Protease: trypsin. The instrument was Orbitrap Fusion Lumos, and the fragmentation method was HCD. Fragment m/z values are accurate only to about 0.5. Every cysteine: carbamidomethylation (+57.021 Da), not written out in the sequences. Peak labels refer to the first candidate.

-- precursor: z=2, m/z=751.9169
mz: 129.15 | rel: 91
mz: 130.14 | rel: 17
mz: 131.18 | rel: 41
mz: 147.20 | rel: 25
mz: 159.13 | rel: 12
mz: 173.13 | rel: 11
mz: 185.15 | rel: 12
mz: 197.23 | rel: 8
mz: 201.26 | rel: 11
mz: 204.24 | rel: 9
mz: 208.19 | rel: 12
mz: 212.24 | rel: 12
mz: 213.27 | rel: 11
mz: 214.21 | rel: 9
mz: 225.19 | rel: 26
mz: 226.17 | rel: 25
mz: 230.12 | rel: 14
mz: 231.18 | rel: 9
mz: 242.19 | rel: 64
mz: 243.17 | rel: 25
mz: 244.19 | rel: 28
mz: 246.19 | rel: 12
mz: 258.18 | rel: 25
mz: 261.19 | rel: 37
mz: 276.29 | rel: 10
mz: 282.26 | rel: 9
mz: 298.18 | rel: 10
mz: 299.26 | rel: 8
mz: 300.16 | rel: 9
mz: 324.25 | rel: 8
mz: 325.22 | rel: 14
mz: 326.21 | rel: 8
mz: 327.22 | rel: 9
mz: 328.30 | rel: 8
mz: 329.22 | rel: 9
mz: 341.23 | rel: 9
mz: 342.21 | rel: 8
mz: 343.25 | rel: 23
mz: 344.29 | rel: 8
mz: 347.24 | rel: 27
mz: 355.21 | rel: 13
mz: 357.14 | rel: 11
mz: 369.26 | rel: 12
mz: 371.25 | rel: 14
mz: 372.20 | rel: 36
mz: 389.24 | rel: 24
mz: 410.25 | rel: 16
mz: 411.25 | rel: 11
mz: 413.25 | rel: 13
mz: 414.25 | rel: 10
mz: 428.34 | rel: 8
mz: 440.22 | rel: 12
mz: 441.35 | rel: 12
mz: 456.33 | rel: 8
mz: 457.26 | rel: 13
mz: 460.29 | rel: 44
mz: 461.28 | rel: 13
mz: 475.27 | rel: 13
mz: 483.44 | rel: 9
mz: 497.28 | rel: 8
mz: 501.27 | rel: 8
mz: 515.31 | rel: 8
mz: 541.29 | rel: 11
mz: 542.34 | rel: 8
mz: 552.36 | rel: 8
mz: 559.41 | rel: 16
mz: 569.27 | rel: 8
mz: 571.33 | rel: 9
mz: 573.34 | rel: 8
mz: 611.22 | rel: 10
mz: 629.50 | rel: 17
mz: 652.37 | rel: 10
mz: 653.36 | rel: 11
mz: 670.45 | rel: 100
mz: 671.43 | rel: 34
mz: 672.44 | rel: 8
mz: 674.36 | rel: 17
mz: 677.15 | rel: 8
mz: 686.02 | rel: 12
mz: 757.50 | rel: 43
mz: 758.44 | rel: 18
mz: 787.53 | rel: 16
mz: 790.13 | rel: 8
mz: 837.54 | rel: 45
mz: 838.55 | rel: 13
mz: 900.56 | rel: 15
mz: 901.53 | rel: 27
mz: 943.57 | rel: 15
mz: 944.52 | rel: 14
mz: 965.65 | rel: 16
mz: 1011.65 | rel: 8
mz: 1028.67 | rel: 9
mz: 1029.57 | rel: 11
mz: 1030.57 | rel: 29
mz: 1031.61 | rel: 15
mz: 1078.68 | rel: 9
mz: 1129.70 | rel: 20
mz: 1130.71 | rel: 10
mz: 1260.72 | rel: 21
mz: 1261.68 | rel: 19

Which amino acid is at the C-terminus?
K, that is, lysine.

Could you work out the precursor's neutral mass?
1501.819 Da, i.e. (m/z − 1.00728) × 2.

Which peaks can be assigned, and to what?
y1-H2O (129.15) | y1 (147.20) | b2 (246.19) | y2-H2O (258.18) | y2 (276.29) | y3 (347.24) | b3-NH3 (357.14) | b4-H2O (457.26) | y4 (460.29) | y4 M+1 (461.28) | b4 (475.27) | y5 (559.41) | y11²⁺ (629.50) | y6 (674.36) | y7 (787.53) | y8 (900.56) | y9-NH3 (1011.65) | y9 (1028.67) | y10 (1129.70) | y10 M+1 (1130.71)

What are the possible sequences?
{"MNKTQLIDVIAEK": "99%"}